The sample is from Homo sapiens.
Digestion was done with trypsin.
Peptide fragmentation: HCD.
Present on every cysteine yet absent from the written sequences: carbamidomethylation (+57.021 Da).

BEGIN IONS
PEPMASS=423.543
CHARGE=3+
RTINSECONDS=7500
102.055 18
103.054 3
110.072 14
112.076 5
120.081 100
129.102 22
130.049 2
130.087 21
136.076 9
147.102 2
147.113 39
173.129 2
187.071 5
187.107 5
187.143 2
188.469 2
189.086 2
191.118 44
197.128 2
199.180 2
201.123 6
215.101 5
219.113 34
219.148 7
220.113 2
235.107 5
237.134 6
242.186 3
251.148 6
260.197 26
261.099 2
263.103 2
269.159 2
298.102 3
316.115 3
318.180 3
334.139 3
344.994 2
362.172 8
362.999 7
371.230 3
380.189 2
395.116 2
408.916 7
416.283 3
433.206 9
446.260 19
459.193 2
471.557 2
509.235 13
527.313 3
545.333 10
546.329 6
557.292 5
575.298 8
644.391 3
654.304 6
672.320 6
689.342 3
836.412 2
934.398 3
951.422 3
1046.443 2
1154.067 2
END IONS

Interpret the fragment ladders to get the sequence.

Neutral mass 1267.607 Da (precursor m/z 423.543, 3+).

y series | from C-terminus | start H2O + H+ (19.018):
y1 147.113: +128.095 = K
y2 260.197: +113.084 = L/I
y 446.260: +186.063 = perhaps W, or A + D, or E + G (order unknown)
y 575.298: +129.038 = E
y 689.342: +114.044 = N
y 836.412: +147.070 = F
Step from the final y ion to the whole peptide (MH+): 432.20 = an unassigned stretch

b series (read from the N-terminus; start 1.007, a proton):
b2 219.113: +218.106 = perhaps A + F (order unknown)
b3 318.180: +99.067 = V
b4 433.206: +115.026 = D

Combined: [gap 218.106]VDFNE[gap 186.063]LK. These steps give only the mass of each gap. Leu and Ile weigh the same, so both are written L.

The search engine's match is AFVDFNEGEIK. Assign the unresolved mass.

Gap 218.106 -> AF (218.106)
Gap 186.063 -> GE (186.064)
Its calculated mass is 1267.608 Da, and the precursor gives 1267.607.

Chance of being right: 0.99
Interpreted peaks: 147.11 (y1) | 260.20 (y2) | 446.26 (y4) | 575.30 (y5) | 689.34 (y6) | 836.41 (y7) | 219.11 (b2) | 318.18 (b3) | 433.21 (b4) | 129.10 (y1-H2O) | 130.09 (y1-NH3) | 242.19 (y2-H2O) | 371.23 (y3-H2O) | 557.29 (y5-H2O) | 672.32 (y6-NH3) | 191.12 (a2) | 187.07 (int. EG) | 187.11 (int. VD-CO) | 215.10 (int. VD) | 235.11 (int. DF-CO) | 263.10 (int. DF) | 298.10 (int. EGE-H2O) | 316.12 (int. EGE) | 362.17 (int. FVD) | 509.24 (int. FVDF) | 102.06 (immonium E) | 120.08 (immonium F)